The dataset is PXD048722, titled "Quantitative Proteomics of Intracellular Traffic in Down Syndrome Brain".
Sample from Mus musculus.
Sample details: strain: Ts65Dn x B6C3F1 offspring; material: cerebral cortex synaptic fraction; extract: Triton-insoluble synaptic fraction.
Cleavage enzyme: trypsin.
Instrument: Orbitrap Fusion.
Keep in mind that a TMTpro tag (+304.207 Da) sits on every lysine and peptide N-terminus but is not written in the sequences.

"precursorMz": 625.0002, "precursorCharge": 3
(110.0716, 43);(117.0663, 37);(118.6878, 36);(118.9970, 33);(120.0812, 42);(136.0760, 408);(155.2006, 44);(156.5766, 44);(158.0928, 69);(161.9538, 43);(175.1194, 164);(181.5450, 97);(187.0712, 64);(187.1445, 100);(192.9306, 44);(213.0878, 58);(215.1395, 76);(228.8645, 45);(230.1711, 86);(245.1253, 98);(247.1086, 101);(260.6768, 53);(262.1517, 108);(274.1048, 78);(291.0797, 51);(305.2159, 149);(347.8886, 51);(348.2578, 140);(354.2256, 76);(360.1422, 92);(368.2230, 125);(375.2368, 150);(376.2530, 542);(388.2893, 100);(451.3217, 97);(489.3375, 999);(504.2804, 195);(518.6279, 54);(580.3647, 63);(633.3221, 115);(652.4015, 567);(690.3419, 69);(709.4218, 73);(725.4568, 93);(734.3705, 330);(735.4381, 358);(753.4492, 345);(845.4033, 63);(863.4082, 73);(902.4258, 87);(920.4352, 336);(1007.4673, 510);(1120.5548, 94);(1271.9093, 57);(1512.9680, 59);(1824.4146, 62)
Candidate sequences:
  ALYTLSGETEELSR (99%)
Modifications: only the fixed ones | Formula: C75[13C]7H134N18[15N]2O29 | Theoretical neutral mass: 1871.9801 Da | Mass error: -0.7 ppm | Share of listed intensity explained: 79% | Neutral mass: 1871.979 Da
Annotated peaks: y1 = 175.12, y2 = 262.15, y3 = 375.24, y4 = 504.28, y5 = 633.32, y6 = 734.37, y7 = 863.41, y8 = 920.44, y9 = 1007.47, y10 = 1120.55, b1 = 376.25, b2 = 489.34, b3 = 652.40, b4 = 753.45, y1-NH3 = 158.09, y2-NH3 = 245.13, y7-H2O = 845.40, y8-H2O = 902.43, b4-H2O = 735.44, a1 = 348.26, a4 = 725.46, internal GE = 187.07, internal TL-CO = 187.14, internal TL = 215.14, internal SGE = 274.10, internal ETE = 360.14, imm. Y = 136.08, intact tag = 305.22